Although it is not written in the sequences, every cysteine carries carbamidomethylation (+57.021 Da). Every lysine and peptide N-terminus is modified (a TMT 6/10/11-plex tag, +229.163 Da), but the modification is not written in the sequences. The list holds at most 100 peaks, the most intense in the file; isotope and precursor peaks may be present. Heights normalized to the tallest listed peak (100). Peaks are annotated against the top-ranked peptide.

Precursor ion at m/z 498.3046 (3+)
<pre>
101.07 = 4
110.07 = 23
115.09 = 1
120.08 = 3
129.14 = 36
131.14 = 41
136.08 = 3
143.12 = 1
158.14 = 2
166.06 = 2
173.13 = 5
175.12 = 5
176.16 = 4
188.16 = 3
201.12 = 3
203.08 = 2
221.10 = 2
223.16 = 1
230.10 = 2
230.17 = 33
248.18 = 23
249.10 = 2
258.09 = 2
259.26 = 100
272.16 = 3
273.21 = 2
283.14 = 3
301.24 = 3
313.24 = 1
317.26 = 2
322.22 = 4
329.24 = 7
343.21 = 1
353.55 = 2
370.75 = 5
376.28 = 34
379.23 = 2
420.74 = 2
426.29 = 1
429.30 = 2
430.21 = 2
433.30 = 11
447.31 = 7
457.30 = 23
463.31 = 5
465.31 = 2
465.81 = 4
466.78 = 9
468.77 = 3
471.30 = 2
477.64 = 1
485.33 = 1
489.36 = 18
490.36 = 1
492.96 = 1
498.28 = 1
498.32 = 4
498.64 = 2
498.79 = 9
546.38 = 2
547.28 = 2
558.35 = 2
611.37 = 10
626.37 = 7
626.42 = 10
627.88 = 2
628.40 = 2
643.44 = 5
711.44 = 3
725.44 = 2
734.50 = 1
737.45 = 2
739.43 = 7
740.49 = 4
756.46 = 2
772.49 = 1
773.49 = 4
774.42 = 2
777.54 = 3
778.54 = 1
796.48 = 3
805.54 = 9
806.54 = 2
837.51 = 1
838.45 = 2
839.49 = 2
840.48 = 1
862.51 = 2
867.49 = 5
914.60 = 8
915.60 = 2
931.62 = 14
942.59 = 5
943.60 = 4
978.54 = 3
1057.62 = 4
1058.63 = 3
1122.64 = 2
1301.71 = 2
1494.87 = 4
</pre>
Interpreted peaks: {"131.14": "tag reporter", "129.14": "tag reporter", "376.28": "y1", "230.17": "intact tag", "457.30": "b2", "110.07": "imm H", "489.36": "y2", "626.42": "y3", "611.37": "b4", "739.43": "b5", "329.24": "b1", "867.49": "b6", "101.07": "imm Q", "711.44": "a5", "301.24": "a1", "283.14": "internal-QPG", "737.45": "y4-NH3", "839.49": "a6", "429.30": "a2", "490.36": "y2 M+1"}
ID: VQPGQQHLK, probability 99%
Molecular formula: C61[13C]8H115N17[15N]2O17; Calculated mass: 1491.8927 Da; Precursor mass error: -0.5 ppm; Share of listed intensity explained: 42%; Cleavages seen: 7 of 8; From protein: 1-pyrroline-5-carboxylate dehydrogenase 2 (putC, P94391); Location: 273-281; Taxon: Bacillus subtilis; Neutral mass: 1491.892 Da; Order not shown by the fragments: P3-G4

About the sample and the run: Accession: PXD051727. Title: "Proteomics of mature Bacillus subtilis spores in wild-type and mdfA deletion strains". The material is from Bacillus subtilis PY79. The sample: strain: PY79; material: mature spores; extract: high pH reversed-phase peptide fraction; fraction: 5. The peptides come from proteins digested with trypsin. Source instrument: Orbitrap Fusion.